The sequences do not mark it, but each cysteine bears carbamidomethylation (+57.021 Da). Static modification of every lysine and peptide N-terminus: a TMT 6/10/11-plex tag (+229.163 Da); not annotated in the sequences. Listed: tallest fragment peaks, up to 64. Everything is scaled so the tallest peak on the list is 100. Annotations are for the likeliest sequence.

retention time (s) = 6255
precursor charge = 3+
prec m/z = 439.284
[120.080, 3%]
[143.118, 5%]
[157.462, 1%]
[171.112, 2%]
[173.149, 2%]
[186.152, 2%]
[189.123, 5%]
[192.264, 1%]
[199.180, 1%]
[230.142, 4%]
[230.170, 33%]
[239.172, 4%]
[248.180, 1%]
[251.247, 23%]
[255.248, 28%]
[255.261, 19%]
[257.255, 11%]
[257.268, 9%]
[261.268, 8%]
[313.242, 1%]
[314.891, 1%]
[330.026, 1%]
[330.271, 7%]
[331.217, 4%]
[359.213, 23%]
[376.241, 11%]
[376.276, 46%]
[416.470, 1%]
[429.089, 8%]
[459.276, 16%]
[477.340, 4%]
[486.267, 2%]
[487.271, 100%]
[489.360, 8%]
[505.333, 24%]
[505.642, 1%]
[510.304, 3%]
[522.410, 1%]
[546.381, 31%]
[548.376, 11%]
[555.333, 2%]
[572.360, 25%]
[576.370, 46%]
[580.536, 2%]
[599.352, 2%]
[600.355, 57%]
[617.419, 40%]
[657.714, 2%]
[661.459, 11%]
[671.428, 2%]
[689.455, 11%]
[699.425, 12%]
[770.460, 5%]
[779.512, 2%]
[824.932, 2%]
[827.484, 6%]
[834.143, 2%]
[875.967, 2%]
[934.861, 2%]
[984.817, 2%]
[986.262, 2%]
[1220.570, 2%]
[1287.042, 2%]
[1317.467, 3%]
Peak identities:
143.118  internal VA-CO
171.112  internal VA
230.170  whole tag
331.217  a1
359.213  b1
376.276  y1
459.276  a2
487.271  b2
489.360  y2
546.381  y3
572.360  a3
600.355  b3
617.419  y4
671.428  a4
699.425  b4
770.460  b5
827.484  b6
Top hit: EQLVAGLK
P(correct): 99%
Calculated mass: 1314.8277 Da
Explained intensity: 59%
Protein match: Aspartate aminotransferase (A0A3Q2FD41)
Protein positions: 354-361
Observed mass: 1314.830 Da
Residues whose order the peaks leave open: none

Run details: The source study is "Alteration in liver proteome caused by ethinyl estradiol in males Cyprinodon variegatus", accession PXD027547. Derived from Cyprinodon variegatus. Sample details: run type: fraction series; material: liver; sex: male; TMT mix: 5 ethinyl estradiol 100 ng/L pools and 5 solvent control (DMSO) pools; time: 7 days exposure. The digesting enzyme was trypsin. Mass spectrometer: LTQ Orbitrap Elite.